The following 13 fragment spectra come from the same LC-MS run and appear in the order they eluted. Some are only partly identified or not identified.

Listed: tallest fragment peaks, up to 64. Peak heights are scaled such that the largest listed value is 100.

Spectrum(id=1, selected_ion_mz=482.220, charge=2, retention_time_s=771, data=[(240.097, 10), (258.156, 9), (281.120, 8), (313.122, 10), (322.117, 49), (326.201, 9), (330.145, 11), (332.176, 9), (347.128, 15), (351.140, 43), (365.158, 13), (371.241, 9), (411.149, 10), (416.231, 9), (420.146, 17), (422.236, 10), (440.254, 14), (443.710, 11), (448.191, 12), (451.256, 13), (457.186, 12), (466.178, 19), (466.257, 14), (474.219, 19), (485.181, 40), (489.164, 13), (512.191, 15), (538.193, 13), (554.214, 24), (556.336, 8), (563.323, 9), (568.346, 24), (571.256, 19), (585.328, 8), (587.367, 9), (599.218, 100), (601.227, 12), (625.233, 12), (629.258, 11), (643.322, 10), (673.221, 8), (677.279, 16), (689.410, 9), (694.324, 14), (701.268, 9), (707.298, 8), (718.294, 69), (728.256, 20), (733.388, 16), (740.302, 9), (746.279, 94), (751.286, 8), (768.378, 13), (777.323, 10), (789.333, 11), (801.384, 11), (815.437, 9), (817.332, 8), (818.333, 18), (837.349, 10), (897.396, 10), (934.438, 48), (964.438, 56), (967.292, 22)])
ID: S(-h2o)DHYNFAK
P(correct): 35%
Could also be: SD(-h2o)HYNFAK [30%]; other [35%]
Too few site-determining ions to place the modification firmly.
Peak annotations (top candidate):
b3: 322.12
b4: 485.18
a4: 457.19
a7: 789.33
b7: 817.33

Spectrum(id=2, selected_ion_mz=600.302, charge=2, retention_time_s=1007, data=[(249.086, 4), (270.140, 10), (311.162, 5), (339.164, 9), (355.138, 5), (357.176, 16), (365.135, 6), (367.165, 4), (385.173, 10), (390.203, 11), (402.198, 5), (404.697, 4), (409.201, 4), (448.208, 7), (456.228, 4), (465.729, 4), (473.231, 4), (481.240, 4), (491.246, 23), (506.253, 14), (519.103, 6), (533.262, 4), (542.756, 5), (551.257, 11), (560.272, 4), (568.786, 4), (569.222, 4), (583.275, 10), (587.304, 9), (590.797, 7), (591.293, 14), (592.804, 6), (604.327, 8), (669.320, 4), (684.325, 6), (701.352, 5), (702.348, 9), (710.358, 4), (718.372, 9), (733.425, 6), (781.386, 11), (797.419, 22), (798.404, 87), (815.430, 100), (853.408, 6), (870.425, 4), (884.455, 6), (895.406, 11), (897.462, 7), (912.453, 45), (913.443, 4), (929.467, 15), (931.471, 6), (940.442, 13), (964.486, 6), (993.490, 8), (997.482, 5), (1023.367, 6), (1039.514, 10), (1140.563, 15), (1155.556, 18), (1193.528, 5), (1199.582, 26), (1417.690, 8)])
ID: STVN(-nh3)PNLTNEK
P(correct): 60%
Could also be: STVNPN(-nh3)LTNEK [15%]; other [25%]
Too few site-determining ions to place the modification firmly.
Peak annotations (top candidate):
y7: 815.43
y7-NH3: 798.40
y8: 912.45
y4: 491.25
y7-H2O: 797.42
a4: 357.18
p-H2O²⁺: 591.29
y9²⁺: 506.25
y8-NH3: 895.41
y3: 390.20
b3-H2O: 270.14
b4: 385.17
y6: 718.37
y5-NH3: 587.30
y5: 604.33
y9-H2O: 993.49
y8-NH3²⁺: 448.21
y6-NH3: 701.35
y4-H2O: 473.23
b4-H2O: 367.17
internal-PNLTNE: 669.32

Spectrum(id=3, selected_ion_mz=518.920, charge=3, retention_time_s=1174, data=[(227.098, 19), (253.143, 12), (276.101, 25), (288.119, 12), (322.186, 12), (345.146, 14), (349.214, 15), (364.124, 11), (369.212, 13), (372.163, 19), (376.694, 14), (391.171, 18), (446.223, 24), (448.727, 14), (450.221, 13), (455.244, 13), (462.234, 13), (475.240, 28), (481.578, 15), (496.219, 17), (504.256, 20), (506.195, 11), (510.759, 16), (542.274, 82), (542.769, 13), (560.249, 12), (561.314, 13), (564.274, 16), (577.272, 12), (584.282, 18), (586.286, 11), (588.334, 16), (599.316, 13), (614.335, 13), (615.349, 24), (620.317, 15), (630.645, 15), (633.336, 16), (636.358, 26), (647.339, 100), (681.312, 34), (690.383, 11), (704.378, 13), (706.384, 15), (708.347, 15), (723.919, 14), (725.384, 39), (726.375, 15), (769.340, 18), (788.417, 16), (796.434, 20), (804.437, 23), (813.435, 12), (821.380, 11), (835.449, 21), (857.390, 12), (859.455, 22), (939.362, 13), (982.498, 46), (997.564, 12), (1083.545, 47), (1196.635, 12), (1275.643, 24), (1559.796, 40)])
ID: TC(cam)PITGEAHLYHR
P(correct): 99%
Could also be: none close
Mods: carbamidomethylation on C2
Order not fixed by the main ion series: T1-C2, G6-E7, Y11-R13
Peak annotations:
y11²⁺: 647.34
y9²⁺: 542.27
y9: 1083.55
y8: 982.50
y5: 725.38
y3: 475.24
y11-H2O: 1275.64
y6: 796.43
y4: 588.33
y5-NH3: 708.35
y10: 1196.64

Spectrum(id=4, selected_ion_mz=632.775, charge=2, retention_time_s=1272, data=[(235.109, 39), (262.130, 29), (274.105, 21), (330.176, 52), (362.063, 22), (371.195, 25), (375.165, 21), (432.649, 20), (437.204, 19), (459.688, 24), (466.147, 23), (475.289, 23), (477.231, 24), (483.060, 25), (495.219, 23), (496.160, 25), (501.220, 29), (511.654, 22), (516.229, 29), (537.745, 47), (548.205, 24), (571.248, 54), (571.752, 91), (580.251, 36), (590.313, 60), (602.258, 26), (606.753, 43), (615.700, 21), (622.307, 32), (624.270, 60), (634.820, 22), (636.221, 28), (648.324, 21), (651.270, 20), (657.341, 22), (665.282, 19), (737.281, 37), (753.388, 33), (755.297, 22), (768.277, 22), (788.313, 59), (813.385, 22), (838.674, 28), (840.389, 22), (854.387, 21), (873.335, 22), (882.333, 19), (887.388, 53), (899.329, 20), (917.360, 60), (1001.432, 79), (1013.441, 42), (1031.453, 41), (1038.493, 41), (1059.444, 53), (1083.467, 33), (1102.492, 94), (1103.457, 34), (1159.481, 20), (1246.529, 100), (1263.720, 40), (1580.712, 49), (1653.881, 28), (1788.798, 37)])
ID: FSIEGHTDNTGS
P(correct): 99%
Could also be: none close
Mods: none
Order not fixed by the main ion series: F1-S2, G5-D8
Peak annotations:
b10: 1102.49
b11-NH3²⁺: 571.75
b9: 1001.43
y9: 917.36
p-NH3²⁺: 624.27
y8: 788.31
b11-H2O²⁺: 571.25
b8: 887.39
b3-H2O: 330.18
b2: 235.11
b11²⁺: 580.25
b9²⁺: 501.22
b4: 477.23
b11: 1159.48

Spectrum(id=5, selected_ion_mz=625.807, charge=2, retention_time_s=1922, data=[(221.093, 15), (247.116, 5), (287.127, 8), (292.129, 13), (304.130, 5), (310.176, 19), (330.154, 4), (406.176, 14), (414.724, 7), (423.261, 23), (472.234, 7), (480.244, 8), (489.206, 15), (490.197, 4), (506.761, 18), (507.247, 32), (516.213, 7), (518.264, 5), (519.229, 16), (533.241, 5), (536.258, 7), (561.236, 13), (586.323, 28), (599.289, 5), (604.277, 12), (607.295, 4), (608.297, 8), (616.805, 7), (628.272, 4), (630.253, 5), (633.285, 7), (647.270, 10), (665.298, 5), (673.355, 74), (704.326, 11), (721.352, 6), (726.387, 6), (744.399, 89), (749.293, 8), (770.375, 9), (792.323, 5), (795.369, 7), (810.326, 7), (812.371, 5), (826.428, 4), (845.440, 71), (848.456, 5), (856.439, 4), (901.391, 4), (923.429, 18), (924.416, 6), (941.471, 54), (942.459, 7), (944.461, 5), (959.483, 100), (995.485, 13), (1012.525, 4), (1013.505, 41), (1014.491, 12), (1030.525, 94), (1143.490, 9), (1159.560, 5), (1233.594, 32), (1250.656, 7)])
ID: GYANTASYLYK
P(correct): 99%
Could also be: none close
Mods: none
Order not fixed by the main ion series: G1-Y2, Y10-K11
Peak annotations:
y8: 959.48
y9: 1030.53
y6: 744.40
y5: 673.36
y7: 845.44
y8-H2O: 941.47
y9-NH3: 1013.51
y9-NH3²⁺: 507.25
y4: 586.32
y3: 423.26
y2: 310.18
y9-H2O²⁺: 506.76
b9-H2O: 923.43
b5-H2O: 489.21
b2: 221.09
b4: 406.18
b6-NH3: 561.24
b3: 292.13
b7-H2O: 647.27
y8²⁺: 480.24
y8-NH3: 942.46
p-H2O²⁺: 616.81
y6-H2O: 726.39
b9-NH3: 924.42
b7: 665.30
b5-NH3: 490.20

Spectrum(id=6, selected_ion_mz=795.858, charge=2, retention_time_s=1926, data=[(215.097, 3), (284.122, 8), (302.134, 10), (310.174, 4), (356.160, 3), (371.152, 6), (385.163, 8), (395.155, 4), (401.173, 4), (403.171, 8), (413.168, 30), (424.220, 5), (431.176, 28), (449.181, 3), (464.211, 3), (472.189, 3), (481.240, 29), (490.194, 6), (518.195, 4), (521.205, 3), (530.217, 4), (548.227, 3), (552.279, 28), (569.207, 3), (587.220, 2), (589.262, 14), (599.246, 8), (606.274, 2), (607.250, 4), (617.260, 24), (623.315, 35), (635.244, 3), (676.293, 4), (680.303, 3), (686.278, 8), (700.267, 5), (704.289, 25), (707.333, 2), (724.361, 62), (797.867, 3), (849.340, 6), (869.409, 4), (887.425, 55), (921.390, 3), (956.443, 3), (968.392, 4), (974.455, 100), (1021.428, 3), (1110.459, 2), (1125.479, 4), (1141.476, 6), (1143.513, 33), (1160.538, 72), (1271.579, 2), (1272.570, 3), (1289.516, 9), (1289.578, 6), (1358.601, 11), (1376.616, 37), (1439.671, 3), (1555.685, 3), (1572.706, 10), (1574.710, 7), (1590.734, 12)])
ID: DVSEWSYTAAGNYK
P(correct): 99%
Could also be: none close
Mods: none
Order not fixed by the main ion series: D1-V2, Y13-K14
Peak annotations:
y9: 974.46
y10: 1160.54
y7: 724.36
y8: 887.43
y12: 1376.62
y6: 623.32
y10-NH3: 1143.51
b4-H2O: 413.17
y4: 481.24
y5: 552.28
b4: 431.18
b6: 704.29
b5: 617.26
a5: 589.26
y12-H2O: 1358.60
b3: 302.13
b5-H2O: 599.25
b6-H2O: 686.28
b3-H2O: 284.12
internal-SEWS: 490.19
b7-H2O: 849.34
y11: 1289.58
y3: 424.22
b8: 968.39
y2: 310.17
a6: 676.29
y8-H2O: 869.41
y9-H2O: 956.44
y4-NH3: 464.21
y12-NH3²⁺: 680.30
b9-H2O: 1021.43
y11-H2O: 1271.58
y7-NH3: 707.33

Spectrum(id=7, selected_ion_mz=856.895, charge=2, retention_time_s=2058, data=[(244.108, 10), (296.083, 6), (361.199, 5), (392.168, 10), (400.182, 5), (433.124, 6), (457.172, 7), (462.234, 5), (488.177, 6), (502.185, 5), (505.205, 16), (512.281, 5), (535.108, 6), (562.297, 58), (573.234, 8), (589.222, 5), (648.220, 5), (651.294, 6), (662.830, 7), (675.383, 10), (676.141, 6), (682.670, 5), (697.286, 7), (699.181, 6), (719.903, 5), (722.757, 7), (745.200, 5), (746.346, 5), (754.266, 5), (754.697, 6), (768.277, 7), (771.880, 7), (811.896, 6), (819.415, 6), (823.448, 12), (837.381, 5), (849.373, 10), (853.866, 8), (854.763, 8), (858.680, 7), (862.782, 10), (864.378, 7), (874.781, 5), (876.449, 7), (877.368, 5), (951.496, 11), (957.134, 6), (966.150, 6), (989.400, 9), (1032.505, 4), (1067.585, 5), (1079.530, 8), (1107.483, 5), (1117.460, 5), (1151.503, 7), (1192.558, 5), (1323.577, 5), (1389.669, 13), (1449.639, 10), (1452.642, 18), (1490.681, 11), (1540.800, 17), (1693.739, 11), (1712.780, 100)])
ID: GDAFNEQEFITTNAR
P(correct): 80%
Could also be: other [20%]
Peak annotations:
y5: 562.30
b5: 505.21
y8: 951.50
b13-H2O: 1449.64
y6: 675.38
b10: 1151.50
b5-NH3: 488.18

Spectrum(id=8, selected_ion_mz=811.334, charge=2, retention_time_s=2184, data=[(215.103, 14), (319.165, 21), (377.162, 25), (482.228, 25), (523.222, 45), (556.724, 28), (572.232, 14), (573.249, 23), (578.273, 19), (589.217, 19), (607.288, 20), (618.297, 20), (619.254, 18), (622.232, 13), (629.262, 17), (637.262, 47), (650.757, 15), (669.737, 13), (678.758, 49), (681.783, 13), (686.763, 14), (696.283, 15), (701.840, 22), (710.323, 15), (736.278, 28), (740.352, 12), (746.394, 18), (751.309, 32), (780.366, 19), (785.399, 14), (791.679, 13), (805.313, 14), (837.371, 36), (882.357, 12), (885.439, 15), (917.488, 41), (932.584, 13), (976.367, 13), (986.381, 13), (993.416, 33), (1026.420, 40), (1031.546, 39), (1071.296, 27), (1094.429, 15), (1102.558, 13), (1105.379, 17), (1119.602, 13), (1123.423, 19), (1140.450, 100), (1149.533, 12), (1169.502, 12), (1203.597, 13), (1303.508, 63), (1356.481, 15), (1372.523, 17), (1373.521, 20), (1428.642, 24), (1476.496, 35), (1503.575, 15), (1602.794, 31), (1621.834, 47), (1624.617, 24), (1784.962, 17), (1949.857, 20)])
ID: YDPFNNNQM(ox)YSVN
P(correct): 99%
Could also be: none close
Mods: oxidation on M9
Order not fixed by the main ion series: Y1-F4, N7-Q8, S11-N13
Peak annotations:
b9: 1140.45
b10: 1303.51
b5: 637.26
b4: 523.22
b8: 993.42
b6: 751.31
y4: 482.23
y3: 319.17
b11-NH3: 1373.52
b9-NH3: 1123.42
b5-H2O: 619.25
y5: 629.26
b11-H2O: 1372.52
y2-NH3: 215.10

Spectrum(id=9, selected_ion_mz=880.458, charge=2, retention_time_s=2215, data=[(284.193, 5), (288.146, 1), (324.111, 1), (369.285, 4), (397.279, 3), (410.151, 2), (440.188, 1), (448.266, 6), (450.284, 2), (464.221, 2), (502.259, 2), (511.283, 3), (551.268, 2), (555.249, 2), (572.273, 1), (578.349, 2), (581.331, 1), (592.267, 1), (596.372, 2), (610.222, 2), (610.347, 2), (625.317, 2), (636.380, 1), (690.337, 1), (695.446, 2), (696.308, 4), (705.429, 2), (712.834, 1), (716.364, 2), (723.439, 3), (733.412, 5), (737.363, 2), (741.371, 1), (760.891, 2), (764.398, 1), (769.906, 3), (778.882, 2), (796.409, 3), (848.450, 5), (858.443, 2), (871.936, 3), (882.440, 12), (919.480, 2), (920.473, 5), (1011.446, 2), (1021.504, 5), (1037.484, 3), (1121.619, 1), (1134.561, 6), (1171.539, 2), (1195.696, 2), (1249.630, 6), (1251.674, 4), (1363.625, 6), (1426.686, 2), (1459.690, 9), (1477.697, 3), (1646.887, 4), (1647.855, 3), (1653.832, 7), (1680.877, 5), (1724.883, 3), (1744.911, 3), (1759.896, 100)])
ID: LGILDNNTADDAVTTVK
P(correct): 85%
Could also be: other [15%]
Mods: none
Order not fixed by the main ion series: L1-I3, D5-N6, N7-T8, D11-K17
Peak annotations:
p: 1759.90
y14-NH3: 1459.69
y13: 1363.63
y11: 1134.56
y8: 848.45
b3: 284.19
y7: 733.41
a4: 369.29
b4: 397.28
p-NH3²⁺: 871.94
y10-NH3²⁺: 502.26
y9: 919.48

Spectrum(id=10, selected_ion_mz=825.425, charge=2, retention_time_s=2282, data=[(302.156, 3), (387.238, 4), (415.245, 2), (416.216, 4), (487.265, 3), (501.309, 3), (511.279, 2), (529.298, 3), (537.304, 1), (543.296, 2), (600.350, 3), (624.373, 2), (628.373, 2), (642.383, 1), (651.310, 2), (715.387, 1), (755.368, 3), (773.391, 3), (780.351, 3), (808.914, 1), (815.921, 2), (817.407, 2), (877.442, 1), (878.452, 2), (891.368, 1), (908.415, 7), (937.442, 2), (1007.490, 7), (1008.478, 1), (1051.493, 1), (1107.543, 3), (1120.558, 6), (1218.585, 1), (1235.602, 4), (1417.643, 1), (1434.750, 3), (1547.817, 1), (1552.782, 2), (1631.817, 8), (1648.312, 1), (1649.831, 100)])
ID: PFGIQTEYNIGTGPR
P(correct): 90%
Could also be: none close
Mods: none
Order not fixed by the main ion series: F2-I4, T6-E7, Y8-N9, G11-R15
Peak annotations:
p: 1649.83
y11: 1235.60
y10: 1107.54
y5: 487.27
y6: 600.35
b7: 773.39
b7-H2O: 755.37
b5: 543.30
y14: 1552.78
y11-NH3: 1218.59
y8: 877.44

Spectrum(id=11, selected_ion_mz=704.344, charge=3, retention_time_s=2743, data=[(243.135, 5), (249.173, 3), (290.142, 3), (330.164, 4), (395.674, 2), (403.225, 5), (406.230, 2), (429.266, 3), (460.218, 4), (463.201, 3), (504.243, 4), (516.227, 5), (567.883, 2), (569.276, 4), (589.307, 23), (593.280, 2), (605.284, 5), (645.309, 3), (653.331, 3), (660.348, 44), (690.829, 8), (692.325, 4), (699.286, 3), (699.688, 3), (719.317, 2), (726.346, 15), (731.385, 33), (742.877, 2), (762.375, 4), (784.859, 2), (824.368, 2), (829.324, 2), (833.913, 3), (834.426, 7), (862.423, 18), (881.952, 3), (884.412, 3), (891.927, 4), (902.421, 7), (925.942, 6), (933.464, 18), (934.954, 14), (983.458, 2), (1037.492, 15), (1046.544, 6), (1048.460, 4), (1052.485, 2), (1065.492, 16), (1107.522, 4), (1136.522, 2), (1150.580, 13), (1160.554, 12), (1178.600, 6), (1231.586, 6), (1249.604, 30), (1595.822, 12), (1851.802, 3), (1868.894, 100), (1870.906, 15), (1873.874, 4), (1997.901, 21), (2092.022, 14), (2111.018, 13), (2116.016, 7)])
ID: LESDASNK(cam)YLAMAAWLDR
P(correct): 75%
Could also be: other [25%]
Peak annotations:
y16: 1868.89
y5: 660.35
y6: 731.39
b11: 1249.60
y4: 589.31
y17: 1997.90
y8: 933.46
y7: 862.42
b9: 1065.49
b13²⁺: 726.35
a9: 1037.49
y16²⁺: 934.95
p: 2111.02
y13: 1595.82
b10-H2O: 1160.55
b12²⁺: 690.83
b8: 902.42
y9: 1046.54
y16-H2O²⁺: 925.94
b11-H2O: 1231.59
b2: 243.14
b5: 516.23
y3: 403.23
b3: 330.16
b9-NH3: 1048.46
y14²⁺: 833.91
b7-H2O: 699.29
y2: 290.14
b8-H2O: 884.41

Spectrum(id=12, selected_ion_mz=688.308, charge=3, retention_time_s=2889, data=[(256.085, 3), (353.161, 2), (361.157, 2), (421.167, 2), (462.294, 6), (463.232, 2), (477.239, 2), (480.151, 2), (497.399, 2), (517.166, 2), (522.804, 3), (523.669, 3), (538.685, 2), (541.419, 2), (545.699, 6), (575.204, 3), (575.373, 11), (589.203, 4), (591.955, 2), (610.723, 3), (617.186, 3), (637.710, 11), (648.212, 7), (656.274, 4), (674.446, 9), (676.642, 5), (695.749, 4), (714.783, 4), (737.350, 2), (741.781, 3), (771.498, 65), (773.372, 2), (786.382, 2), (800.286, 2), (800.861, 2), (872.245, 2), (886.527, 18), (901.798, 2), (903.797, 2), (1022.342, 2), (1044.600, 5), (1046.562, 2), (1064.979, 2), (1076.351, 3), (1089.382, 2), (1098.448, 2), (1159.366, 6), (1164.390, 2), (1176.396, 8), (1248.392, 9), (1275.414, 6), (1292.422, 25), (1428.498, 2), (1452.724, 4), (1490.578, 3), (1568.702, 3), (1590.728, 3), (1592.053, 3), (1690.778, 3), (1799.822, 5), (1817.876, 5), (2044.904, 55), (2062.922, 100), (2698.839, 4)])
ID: DM(ox)QTNLDFGTDPVITTLK with a calcium ion in place of two protons (+37.947 Da) (unlocalised)
P(correct): 40%
Could also be: other [60%]
Peak annotations:
p: 2062.92
y7: 771.50
b11: 1292.42
y8: 886.53
y5: 575.37
y6: 674.45
b11-NH3: 1275.41
y4: 462.29
y10: 1044.60
b5-NH3: 589.20
b9: 1076.35
y10²⁺: 522.80
y14²⁺: 786.38

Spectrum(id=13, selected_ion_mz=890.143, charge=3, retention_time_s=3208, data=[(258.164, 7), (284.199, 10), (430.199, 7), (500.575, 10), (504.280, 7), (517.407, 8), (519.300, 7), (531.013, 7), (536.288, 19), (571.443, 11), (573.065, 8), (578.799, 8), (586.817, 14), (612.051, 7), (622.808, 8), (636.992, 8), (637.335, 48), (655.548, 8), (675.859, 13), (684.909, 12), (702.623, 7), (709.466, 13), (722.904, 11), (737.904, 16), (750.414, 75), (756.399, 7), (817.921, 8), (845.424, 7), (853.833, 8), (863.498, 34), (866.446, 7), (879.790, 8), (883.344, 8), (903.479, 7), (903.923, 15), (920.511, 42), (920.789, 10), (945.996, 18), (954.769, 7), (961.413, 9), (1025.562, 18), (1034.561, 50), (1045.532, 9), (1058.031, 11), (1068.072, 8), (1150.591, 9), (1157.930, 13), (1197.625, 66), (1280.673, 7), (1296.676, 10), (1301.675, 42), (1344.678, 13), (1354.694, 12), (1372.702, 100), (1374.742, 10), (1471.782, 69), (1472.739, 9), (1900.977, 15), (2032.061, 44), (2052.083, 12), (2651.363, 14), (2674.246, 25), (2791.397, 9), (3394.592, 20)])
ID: AVIKPTVNSDFEAVYNGILTNFQK
P(correct): 99%
Could also be: none close
Mods: none
Order not fixed by the main ion series: A1-I3, K4-V7, N8-D10, N21-K24
Peak annotations:
b13: 1372.70
y6: 750.41
b14: 1471.78
y10: 1197.63
y9: 1034.56
y5: 637.34
b19: 2032.06
b12: 1301.68
y8: 920.51
y7: 863.50
y4: 536.29
b10: 1025.56
b18-H2O: 1900.98
b11²⁺: 586.82
b7: 709.47
y12-NH3²⁺: 675.86
b13-H2O: 1354.69
b3: 284.20
y11: 1296.68
b15²⁺: 817.92
b10-H2O²⁺: 504.28
y8-NH3: 903.48
b16-NH3²⁺: 866.45

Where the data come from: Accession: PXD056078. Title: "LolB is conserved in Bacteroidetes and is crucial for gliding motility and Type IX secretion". The biological source of the sample is Flavobacterium johnsoniae. The protein sample was treated with trypsin for digestion. Acquired on timsTOF Pro.